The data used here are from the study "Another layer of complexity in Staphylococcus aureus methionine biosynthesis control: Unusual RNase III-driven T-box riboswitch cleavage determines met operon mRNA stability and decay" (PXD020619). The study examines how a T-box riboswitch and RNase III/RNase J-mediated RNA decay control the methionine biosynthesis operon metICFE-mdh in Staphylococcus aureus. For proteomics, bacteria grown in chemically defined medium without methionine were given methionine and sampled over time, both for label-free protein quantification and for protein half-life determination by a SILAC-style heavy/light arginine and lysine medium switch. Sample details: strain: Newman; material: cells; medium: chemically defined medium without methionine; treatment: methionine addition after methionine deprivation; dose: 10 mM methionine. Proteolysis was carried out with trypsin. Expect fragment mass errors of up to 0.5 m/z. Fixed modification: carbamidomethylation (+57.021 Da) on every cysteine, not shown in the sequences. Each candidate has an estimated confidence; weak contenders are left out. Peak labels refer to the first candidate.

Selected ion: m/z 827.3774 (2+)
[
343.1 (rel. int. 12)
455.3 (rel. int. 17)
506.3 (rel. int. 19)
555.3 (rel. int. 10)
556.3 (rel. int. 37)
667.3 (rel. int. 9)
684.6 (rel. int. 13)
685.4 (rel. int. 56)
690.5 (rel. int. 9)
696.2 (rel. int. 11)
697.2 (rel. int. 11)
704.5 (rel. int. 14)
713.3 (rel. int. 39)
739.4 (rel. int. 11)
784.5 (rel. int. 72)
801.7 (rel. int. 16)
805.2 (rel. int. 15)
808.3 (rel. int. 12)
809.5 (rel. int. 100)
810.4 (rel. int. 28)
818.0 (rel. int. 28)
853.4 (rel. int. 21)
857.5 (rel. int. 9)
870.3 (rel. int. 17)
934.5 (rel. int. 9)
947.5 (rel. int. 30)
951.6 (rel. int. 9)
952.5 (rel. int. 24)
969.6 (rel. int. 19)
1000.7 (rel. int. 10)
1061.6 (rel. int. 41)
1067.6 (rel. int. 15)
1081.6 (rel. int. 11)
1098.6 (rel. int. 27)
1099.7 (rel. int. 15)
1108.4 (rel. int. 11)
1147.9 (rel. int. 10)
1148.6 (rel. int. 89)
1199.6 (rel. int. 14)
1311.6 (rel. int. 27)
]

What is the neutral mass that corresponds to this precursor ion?
Subtract 1.00728 from the m/z and multiply the result by 2: 1652.740 Da.

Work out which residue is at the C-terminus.
Residue: lysine (K).

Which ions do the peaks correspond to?
y4 = 455.3 | y5 = 556.3 | y6 = 685.4 | y7 = 784.5 | y8 = 947.5 | y9 = 1061.6 | y10 = 1148.6 | y11 = 1311.6 | y12++ = 713.3 | b3 = 343.1 | b4 = 506.3 | b7 = 870.3 | b8 = 969.6 | b9 = 1098.6 | b10 = 1199.6 | y6-H2O = 667.3 | b6-NH3 = 690.5 | b7-NH3 = 853.4 | b8-NH3 = 952.5 | b9-NH3 = 1081.6 | b9 isotope = 1099.7

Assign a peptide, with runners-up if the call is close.
DLNYSNYVETGNEK(+8)
ID confidence: high

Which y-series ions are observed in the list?
y4, y5, y6, y7, y8, y9, y10, y11 and y12.

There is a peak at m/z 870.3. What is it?
Assignment for m/z 870.3: b7, i.e. the first 7 residues (DLNYSNY), charge 1+.

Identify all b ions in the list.
b3, b4, b7, b8, b9 and b10.

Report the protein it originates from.
UDP-glucose 4-epimerase (capE, A0A0H3K6B9), residues 287 to 300.